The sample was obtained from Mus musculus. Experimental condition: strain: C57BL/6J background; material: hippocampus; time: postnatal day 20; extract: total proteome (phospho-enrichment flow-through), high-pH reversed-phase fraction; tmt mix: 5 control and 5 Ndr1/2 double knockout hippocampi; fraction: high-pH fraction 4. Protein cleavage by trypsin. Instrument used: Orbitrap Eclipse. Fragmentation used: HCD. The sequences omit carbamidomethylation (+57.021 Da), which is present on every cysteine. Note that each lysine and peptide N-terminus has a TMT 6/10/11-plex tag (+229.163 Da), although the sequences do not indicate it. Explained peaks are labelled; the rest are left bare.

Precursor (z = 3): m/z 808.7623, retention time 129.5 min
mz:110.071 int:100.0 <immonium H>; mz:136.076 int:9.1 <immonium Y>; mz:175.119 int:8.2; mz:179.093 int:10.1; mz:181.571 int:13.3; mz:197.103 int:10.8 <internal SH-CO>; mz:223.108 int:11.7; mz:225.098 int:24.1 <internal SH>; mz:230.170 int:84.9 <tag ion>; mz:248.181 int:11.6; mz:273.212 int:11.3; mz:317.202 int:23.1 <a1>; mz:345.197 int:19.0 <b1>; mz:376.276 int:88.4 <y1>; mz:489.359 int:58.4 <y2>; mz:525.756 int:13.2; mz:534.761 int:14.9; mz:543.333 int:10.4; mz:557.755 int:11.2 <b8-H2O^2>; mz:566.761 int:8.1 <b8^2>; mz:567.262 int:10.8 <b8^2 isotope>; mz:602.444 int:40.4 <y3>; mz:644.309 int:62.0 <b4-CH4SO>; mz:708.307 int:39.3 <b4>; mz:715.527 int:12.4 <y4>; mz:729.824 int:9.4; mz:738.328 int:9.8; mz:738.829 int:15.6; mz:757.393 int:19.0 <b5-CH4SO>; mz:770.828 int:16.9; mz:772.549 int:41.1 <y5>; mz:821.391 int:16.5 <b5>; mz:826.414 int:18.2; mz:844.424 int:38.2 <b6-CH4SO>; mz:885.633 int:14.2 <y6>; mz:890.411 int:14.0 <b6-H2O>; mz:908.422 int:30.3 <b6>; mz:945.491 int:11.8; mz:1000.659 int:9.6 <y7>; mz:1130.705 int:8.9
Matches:
  DM(+15.99)TDISHSYEDLGLLLK (high)
Mods: oxidation on M2 | Chemical formula: C101[13C]8H176N22[15N]2O35S | Theoretical neutral mass: 2423.2660 Da | Matched intensity: 80% | Bonds covered: 12 of 16 | From protein: Dystonin (Dst, Q91ZU6) | Protein's organism: Mus musculus | Order not fixed by the main ion series: M2-D4, H7-S8, Y9-E10